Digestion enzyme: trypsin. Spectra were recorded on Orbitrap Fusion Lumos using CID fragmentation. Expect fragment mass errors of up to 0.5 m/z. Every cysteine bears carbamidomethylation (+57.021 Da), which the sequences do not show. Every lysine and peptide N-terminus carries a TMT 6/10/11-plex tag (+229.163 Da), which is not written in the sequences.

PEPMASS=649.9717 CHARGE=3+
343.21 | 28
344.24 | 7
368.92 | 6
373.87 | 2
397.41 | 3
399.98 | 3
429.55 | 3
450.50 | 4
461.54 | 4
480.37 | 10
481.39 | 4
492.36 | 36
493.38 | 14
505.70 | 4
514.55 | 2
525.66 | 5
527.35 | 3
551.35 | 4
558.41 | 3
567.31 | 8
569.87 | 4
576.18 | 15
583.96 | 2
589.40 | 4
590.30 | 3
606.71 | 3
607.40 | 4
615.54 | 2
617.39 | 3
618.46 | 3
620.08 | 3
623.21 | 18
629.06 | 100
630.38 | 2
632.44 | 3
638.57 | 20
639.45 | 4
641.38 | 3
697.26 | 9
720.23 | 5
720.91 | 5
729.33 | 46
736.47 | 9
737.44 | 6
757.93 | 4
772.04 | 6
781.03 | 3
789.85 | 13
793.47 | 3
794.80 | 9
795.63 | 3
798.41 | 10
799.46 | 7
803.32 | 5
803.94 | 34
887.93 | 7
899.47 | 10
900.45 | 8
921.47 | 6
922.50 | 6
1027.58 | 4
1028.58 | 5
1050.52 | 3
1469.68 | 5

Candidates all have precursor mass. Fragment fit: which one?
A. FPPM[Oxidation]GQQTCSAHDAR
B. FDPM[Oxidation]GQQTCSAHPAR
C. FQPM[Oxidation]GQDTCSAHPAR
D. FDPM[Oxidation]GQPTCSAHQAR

B, FDPM[Oxidation]GQQTCSAHPAR.

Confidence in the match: high
Peaks accounted for: {"343.21": "y3", "399.98": "y7++", "450.50": "y8++", "480.37": "y4", "481.39": "y4 M+1", "492.36": "b2", "493.38": "b2 M+1", "514.55": "y9++", "551.35": "y5", "576.18": "b8++", "589.40": "b3", "638.57": "y6", "639.45": "y6 M+1", "736.47": "b4", "737.44": "b4 M+1", "793.47": "b5", "794.80": "b12-H2O++ or b12-NH3++", "798.41": "y7", "899.47": "y8", "921.47": "b6", "1027.58": "y9"}